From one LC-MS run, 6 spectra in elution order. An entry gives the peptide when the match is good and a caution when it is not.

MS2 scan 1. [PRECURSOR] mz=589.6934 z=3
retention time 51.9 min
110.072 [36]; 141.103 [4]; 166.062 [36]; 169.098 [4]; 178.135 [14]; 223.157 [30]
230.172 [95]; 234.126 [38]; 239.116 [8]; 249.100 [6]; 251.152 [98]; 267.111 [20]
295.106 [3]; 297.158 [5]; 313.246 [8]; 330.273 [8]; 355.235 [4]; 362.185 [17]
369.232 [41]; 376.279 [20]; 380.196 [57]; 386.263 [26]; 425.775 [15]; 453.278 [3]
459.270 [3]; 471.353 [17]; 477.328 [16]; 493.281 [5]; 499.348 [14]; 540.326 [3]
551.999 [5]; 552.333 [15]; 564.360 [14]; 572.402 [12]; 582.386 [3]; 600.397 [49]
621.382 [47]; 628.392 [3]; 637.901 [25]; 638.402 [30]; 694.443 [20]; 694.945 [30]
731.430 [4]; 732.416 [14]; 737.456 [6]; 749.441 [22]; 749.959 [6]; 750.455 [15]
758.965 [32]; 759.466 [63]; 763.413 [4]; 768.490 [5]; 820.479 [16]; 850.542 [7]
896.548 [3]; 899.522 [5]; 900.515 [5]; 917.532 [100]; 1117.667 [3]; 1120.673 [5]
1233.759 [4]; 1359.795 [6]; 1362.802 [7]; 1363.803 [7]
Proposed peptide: LHELK[+229.1629]PAQGSTK[+229.1629]
Probability correct: 0.99
Matched intensity: 73%; From protein: Large ribosomal subunit protein uL15 (rplO, B8G1Y5)
Matched peaks: 110.072 [imm(H)]; 141.103 [internal-PA-28]; 169.098 [internal-PA]; 223.157 [a_2]; 230.172 [whole tag]; 239.116 [internal-HE-28]; 249.100 [internal-HE-18]; 251.152 [b_2]; 267.111 [internal-HE]; 297.158 [internal-PAQ]; 362.185 [b_3-18]; 376.279 [y_1]; 380.196 [b_3]; 425.775 [b_5^2]; 459.270 [y_7^2]; 471.353 [internal-LK[+229.1629]]; 477.328 [y_2]; 493.281 [b_4]; 551.999 [y_11^3]; 564.360 [y_3]; 582.386 [internal-ELK[+229.1629]-18]; 600.397 [internal-ELK[+229.1629]]; 621.382 [y_4]; 637.901 [y_8^2]; 638.402 [y_8^2+i]; 694.443 [y_9^2]; 694.945 [y_9^2+i]; 731.430 [y_5-18]; 732.416 [y_5-17]; 737.456 [internal-HELK[+229.1629]]; 749.441 [y_5]; 749.959 [y_10-18^2]; 750.455 [y_10-17^2]; 758.965 [y_10^2]; 820.479 [y_6]; 850.542 [b_5]; 899.522 [y_7-18]; 917.532 [y_7]

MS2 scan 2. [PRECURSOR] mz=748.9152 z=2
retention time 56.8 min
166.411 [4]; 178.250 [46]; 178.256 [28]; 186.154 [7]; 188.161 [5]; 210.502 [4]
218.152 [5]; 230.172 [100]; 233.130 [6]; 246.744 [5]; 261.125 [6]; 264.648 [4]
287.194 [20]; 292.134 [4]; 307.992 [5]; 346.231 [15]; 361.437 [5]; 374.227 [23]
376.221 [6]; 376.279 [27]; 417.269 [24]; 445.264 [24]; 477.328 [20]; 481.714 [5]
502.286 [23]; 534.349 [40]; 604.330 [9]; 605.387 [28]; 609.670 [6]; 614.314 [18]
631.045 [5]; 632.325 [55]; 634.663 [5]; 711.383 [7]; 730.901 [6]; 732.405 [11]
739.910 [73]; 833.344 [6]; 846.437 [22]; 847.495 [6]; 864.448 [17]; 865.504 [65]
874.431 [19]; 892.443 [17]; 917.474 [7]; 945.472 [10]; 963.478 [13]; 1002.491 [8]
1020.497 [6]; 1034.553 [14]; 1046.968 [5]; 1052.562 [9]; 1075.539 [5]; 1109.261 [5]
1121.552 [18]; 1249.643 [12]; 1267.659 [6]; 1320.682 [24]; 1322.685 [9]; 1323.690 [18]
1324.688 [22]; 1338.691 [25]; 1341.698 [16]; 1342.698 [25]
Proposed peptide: no confident match

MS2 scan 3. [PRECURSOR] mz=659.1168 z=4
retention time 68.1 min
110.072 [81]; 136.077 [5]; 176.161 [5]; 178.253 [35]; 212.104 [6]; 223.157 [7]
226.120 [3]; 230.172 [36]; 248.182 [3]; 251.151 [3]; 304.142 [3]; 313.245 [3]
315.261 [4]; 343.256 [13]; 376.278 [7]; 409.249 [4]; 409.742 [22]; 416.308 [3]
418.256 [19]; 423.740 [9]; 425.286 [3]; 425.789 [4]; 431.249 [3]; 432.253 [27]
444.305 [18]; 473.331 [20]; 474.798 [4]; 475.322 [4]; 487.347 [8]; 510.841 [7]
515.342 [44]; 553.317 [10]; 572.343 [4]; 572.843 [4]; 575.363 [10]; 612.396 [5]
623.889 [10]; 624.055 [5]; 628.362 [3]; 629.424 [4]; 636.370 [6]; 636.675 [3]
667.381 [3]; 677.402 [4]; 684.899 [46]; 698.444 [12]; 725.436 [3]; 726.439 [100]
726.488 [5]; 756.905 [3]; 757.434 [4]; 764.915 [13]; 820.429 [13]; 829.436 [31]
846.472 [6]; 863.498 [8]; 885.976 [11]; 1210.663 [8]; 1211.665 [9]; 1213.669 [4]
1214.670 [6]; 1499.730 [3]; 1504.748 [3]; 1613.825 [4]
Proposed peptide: [+229.1629]-LTAPNHIEC[+57.0215]PQC[+57.0215]H[+15.9949]K[+229.1629]PK[+229.1629]
Probability correct: 0.70
Matched peaks: 110.072 [imm(H)]; 212.104 [internal-PN]; 223.157 [internal-HI-28]; 226.120 [internal-PQ]; 230.172 [whole tag]; 251.151 [internal-HI]; 315.261 [a_1]; 343.256 [b_1]; 376.278 [y_1]; 416.308 [a_2]; 423.740 [b_6-17^2]; 432.253 [b_6^2]; 444.305 [b_2]; 473.331 [y_2]; 487.347 [a_3]; 515.342 [b_3]; 553.317 [b_8^2]; 572.343 [y_5^2]; 572.843 [y_5^2+i]; 612.396 [b_4]; 636.370 [y_6^2]; 636.675 [y_11^3]; 684.899 [y_7^2]; 698.444 [a_5]; 726.439 [b_5]; 764.915 [y_8^2]; 820.429 [y_9-18^2]; 829.436 [y_9^2]; 846.472 [b_6-17]; 863.498 [b_6]; 885.976 [y_10^2]

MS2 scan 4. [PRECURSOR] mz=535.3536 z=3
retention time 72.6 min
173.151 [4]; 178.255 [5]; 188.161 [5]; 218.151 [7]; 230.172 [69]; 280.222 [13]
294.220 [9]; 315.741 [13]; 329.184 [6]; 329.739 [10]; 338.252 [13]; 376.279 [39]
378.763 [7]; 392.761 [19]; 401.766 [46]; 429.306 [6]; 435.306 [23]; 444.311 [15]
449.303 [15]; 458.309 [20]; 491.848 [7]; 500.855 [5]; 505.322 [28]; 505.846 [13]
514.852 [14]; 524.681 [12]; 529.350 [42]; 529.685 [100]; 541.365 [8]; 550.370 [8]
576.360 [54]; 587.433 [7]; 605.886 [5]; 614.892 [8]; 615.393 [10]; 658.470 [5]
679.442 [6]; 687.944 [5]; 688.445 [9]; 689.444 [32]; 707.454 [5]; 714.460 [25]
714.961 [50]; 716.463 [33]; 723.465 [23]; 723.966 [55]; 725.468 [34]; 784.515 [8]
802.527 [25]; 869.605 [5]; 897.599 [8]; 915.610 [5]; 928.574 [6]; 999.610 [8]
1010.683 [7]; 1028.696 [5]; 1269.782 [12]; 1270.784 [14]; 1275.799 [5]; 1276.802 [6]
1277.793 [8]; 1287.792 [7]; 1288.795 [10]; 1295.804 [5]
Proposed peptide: unknown

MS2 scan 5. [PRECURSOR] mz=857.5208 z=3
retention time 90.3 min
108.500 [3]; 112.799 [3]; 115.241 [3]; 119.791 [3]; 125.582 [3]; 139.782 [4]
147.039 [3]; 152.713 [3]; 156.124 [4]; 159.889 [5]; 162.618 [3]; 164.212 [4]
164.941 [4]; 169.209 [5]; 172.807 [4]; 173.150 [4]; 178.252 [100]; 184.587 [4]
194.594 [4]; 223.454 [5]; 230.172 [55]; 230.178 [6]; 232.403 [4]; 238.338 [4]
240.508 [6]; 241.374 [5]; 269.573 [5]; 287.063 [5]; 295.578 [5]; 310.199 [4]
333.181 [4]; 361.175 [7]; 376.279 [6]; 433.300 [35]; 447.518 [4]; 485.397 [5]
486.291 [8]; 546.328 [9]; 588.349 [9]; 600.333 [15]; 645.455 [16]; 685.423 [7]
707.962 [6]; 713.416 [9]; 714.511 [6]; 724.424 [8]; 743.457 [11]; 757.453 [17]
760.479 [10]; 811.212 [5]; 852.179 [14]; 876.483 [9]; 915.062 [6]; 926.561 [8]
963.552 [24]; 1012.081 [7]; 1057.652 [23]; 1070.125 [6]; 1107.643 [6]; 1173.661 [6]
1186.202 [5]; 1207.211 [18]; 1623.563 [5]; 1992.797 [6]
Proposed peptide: [+229.1629]-W[+15.9949]RPGAETLK[+229.1629]PSLDLVGK[+229.1629]
Probability correct: 0.55
Other contenders: [+229.1629]-WRP[+15.9949]GAETLK[+229.1629]PSLDLVGK[+229.1629], 0.20
The site of the modification is ambiguous.
Matched peaks for the leading candidate: 230.172 [whole tag]; 376.279 [y_1]; 433.300 [y_2]; 588.349 [b_2]; 645.455 [y_4]; 707.962 [y_9^2]; 743.457 [y_5-17]; 757.453 [b_9^2]; 760.479 [y_5]; 915.062 [y_13^2]; 963.552 [b_13^2]; 1057.652 [y_8]

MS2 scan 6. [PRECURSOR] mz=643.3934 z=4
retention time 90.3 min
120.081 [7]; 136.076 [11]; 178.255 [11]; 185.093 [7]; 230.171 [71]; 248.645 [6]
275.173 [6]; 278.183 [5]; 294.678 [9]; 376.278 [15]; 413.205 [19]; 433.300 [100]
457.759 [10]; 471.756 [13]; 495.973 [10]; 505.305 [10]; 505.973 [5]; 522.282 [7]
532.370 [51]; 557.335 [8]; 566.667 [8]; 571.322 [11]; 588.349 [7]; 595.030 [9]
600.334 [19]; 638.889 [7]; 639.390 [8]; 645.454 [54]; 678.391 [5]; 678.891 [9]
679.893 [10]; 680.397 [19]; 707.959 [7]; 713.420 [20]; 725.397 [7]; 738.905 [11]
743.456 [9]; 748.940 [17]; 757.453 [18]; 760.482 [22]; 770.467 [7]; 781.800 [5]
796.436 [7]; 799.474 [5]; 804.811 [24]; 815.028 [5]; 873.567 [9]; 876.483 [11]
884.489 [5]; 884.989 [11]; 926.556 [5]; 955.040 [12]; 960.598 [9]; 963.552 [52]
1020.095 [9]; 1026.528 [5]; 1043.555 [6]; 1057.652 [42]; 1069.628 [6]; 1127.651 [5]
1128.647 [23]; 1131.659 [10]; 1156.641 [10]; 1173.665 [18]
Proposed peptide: [+229.1629]-W[+15.9949]RPGAETLK[+229.1629]PSLDLVGK[+229.1629]
Probability correct: 0.75
Matched peaks: 185.093 [internal-PS]; 230.171 [whole tag]; 294.678 [b_2^2]; 376.278 [y_1]; 413.205 [internal-PSLD]; 433.300 [y_2]; 471.756 [b_6^2]; 505.305 [b_9^3]; 522.282 [b_7^2]; 532.370 [y_3]; 566.667 [b_11^3]; 571.322 [b_2-17]; 588.349 [b_2]; 638.889 [prec-18^4]; 645.454 [y_4]; 680.397 [b_14^3]; 707.959 [y_9^2]; 713.420 [b_15^3]; 725.397 [b_4-17]; 743.456 [y_5-17]; 748.940 [b_9-17^2]; 757.453 [b_9^2]; 760.482 [y_5]; 796.436 [b_5-17]; 815.028 [y_11^2]; 873.567 [y_6]; 955.040 [b_13-17^2]; 960.598 [y_7]; 963.552 [b_13^2]; 1020.095 [b_14^2]; 1026.528 [b_7-17]; 1043.555 [b_7]; 1057.652 [y_8]; 1069.628 [b_15^2]; 1128.647 [a_8]; 1156.641 [b_8]

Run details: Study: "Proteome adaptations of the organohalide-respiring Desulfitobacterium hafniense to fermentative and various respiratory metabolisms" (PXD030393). The sample was sourced from Desulfitobacterium hafniense DCB-2. Desulfitobacterium hafniense strain DCB-2 was grown in six conditions (pyruvate fermentation and five respiratory combinations of electron donors: pyruvate, lactate, H2; and acceptors: fumarate, the organohalide 3-chloro-4-hydroxyphenylacetate) to identify proteins linked to each energy metabolism. Triplicate cultures (18 samples) were split over two TMT10plex sets with a pooled bridge channel, each set fractionated into 12 OFF-Gel fractions. Sample details: strain: DCB-2; material: cells; extract: OFF-Gel peptide fraction; fraction: 11. Proteins were proteolysed with trypsin. Instrument: Orbitrap Fusion Lumos; fragmentation: HCD.